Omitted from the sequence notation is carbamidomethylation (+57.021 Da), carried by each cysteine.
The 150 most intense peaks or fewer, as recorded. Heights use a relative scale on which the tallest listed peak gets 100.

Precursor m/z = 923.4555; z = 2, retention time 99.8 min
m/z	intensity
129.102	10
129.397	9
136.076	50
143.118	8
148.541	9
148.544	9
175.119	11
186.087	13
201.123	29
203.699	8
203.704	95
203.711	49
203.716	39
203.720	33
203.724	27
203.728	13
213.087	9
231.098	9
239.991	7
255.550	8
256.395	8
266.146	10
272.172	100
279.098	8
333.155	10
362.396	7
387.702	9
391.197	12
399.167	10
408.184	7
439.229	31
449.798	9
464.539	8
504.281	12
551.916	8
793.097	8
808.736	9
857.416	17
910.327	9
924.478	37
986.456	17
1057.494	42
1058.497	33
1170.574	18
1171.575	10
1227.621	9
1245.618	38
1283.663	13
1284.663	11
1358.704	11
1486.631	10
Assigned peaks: 175.12 is y1 | 439.23 is y3 | 857.42 is y7 | 986.46 is y8 | 1057.49 is y9 | 1170.57 is y10 | 1283.66 is y11 | 186.09 is b2 | 333.16 is b3 | 136.08 is Imm-Y | 1058.50 is y9 iso1 | 1171.58 is y10 iso1 | 1284.66 is y11 iso1
Proposed peptide: QGFTELLAEGFVDTYR
Match confidence: 0.99
Other candidates: none close
Chemical formula: C84H124N20O27
Calculated monoisotopic mass: 1844.8945 Da
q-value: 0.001

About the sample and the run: Peptides were generated by digestion with trypsin. MS/MS acquired on Q Exactive.